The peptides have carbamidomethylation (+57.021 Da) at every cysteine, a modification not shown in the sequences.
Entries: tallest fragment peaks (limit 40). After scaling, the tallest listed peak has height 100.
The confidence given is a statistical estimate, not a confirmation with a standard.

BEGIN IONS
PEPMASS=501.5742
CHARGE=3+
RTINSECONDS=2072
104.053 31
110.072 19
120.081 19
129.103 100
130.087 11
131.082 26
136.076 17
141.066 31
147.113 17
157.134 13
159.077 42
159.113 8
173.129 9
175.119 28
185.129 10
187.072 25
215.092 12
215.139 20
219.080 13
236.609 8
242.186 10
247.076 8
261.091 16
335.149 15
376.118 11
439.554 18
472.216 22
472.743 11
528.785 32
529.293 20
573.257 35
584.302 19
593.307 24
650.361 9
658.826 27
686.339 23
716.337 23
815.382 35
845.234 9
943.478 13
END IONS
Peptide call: ADMELKEITHCR (prob. 99%)
Formula: C61H103N19O21S2
Calculated mass: 1501.7017 Da
Explained intensity: 59%
Backbone bonds with an ion: 11 of 11
Observed mass: 1501.701 Da
Residues whose order the peaks leave open: none
Ion assignments:
ion	m/z
y1	175.12
y2	335.15
y3 2+	236.61
y4	573.26
y5	686.34
y6	815.38
y7	943.48
y8 2+	528.79
y9 2+	593.31
y10 2+	658.83
y10 3+	439.55
y11 2+	716.34
b2	187.07
y9-H2O 2+	584.30
a2	159.08
IT internal	215.14
DM-CO internal	219.08
LK internal	242.19
DM internal	247.08
ME internal	261.09
DME internal	376.12
immonium M	104.05
immonium H	110.07

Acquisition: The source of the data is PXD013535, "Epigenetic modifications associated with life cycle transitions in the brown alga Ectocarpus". Sample organism: Ectocarpus siliculosus. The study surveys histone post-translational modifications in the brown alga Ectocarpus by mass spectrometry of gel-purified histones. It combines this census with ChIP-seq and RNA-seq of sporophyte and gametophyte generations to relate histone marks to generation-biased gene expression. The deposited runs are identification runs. Conditions of this sample: strain: Ec32; material: histones from isolated nuclei; extract: acid-extracted histones, SDS-PAGE gel band, protease digest. Protein cleavage by trypsin. The fragmentation method was HCD, and the measurements were made on Q Exactive HF-X.